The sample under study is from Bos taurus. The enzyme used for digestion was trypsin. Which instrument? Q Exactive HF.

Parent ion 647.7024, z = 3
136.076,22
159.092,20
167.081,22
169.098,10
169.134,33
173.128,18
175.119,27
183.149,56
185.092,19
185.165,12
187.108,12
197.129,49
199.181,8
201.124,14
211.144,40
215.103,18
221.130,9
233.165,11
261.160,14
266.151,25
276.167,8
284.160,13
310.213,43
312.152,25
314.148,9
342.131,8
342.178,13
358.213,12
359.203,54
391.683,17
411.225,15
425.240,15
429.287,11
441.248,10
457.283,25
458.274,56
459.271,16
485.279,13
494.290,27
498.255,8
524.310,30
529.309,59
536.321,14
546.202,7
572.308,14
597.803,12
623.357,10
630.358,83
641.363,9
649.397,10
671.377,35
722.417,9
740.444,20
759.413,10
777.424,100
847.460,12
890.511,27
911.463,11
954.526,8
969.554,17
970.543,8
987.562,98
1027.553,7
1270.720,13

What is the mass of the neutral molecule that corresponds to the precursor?
That works out to 1940.085 Da: (m/z − 1.00728) × 3.

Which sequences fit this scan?
VDPVLFPSVPLFTAVPSR
Assignment confidence: 99%

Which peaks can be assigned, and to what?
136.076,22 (n/a)
159.092,20 (n/a)
167.081,22 (internal PS-H2O)
169.098,10 (n/a)
169.134,33 (internal PV-CO)
173.128,18 (n/a)
175.119,27 (y1)
183.149,56 (internal PL-CO)
185.092,19 (internal PS)
185.165,12 (n/a)
187.108,12 (a2)
197.129,49 (internal PV)
199.181,8 (n/a)
201.124,14 (n/a)
211.144,40 (internal PL)
215.103,18 (b2)
221.130,9 (y4-NH3^2)
233.165,11 (internal LF-CO)
261.160,14 (internal LF)
266.151,25 (n/a)
276.167,8 (n/a)
284.160,13 (a3)
310.213,43 (internal PVL)
312.152,25 (b3)
314.148,9 (n/a)
342.131,8 (n/a)
342.178,13 (y3-NH3)
358.213,12 (internal LFP)
359.203,54 (y3)
391.683,17 (n/a)
411.225,15 (b4)
425.240,15 (internal DPVL)
429.287,11 (n/a)
441.248,10 (y4-NH3)
457.283,25 (internal PVLF)
458.274,56 (y4)
459.271,16 (n/a)
485.279,13 (y9-H2O^2)
494.290,27 (y9^2)
498.255,8 (n/a)
524.310,30 (b5)
529.309,59 (y5)
536.321,14 (n/a)
546.202,7 (n/a)
572.308,14 (n/a)
597.803,12 (n/a)
623.357,10 (n/a)
630.358,83 (y6)
641.363,9 (internal PVLFPS)
649.397,10 (n/a)
671.377,35 (b6)
722.417,9 (n/a)
740.444,20 (n/a)
759.413,10 (y7-H2O)
777.424,100 (y7)
847.460,12 (n/a)
890.511,27 (y8)
911.463,11 (n/a)
954.526,8 (b9)
969.554,17 (y9-H2O)
970.543,8 (y9-NH3)
987.562,98 (y9)
1027.553,7 (n/a)
1270.720,13 (y12)

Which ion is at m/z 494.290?
It is y9^2 at m/z 494.290: the last 9 residues (PLFTAVPSR), charge 2+.

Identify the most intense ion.
Peak m/z 777.424 -> y7: the last 7 residues (FTAVPSR), charge 1+.

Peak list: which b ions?
b2, b3, b4, b5, b6 and b9.

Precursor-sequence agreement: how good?
The expected m/z is 647.6997, making the error +4.2 ppm.